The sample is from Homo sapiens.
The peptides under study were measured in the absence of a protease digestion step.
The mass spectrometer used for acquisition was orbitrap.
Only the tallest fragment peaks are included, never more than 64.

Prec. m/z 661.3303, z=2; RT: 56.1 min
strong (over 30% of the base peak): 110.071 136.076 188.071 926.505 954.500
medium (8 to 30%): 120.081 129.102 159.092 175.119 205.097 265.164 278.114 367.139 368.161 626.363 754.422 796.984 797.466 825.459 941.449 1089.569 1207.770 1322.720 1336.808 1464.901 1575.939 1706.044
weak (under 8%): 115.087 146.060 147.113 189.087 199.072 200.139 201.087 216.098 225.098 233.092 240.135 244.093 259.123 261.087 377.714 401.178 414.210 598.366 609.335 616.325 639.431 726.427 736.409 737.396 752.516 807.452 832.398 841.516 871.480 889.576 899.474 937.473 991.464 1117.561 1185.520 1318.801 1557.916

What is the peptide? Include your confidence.
QERLVQAEYW (confident)

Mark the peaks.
{"136.076": "Y immonium", "954.500": "b_8", "926.505": "a_8", "205.097": "y_1", "1089.569": "a_9", "159.092": "W immonium", "825.459": "b_7", "797.466": "a_7", "368.161": "y_2", "754.422": "b_6", "626.363": "b_5", "726.427": "a_6", "937.473": "b_8-NH3", "736.409": "b_6-H2O", "598.366": "a_5", "737.396": "b_6-NH3", "1117.561": "b_9", "807.452": "b_7-H2O", "414.210": "b_3", "609.335": "b_5-NH3", "377.714": "b_6++"}

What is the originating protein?
Palmitoyl-protein thioesterase 1 (PPT1, P50897), residues 177 to 186.